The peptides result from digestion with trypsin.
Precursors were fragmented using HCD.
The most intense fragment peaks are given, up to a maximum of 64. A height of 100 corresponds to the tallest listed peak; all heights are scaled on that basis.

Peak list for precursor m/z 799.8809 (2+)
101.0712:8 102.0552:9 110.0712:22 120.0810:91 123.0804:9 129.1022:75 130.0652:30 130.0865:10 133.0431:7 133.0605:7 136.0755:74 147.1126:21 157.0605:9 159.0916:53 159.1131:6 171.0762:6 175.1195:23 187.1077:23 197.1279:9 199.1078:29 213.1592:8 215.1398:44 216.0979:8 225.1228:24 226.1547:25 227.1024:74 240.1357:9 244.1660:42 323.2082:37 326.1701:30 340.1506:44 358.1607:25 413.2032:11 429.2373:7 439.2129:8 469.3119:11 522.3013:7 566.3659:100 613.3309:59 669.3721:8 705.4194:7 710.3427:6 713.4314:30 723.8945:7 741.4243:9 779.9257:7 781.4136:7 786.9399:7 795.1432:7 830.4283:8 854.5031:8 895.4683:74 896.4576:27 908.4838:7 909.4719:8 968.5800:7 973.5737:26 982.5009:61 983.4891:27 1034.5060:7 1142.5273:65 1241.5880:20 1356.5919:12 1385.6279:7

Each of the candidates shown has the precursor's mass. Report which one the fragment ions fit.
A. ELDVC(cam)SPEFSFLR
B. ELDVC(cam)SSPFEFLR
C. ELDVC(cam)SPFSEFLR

The answer is A. b and y ion matches: 8 for A, 6 for B and 6 for C.

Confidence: very high, 99%
Fragment matches: {"a(1)": 102.0552, "imm(F)": 120.0810, "imm(C(cam))": 133.0431, "y(1)": 175.1195, "a(2)": 215.1398, "b(2)-H2O": 225.1228, "b(3)-H2O": 340.1506, "b(3)": 358.1607, "b(4)-H2O": 439.2129, "y(4)": 522.3013, "y(5)": 669.3721, "y(7)": 895.4683, "y(8)": 982.5009, "y(9)": 1142.5273, "y(10)": 1241.5880}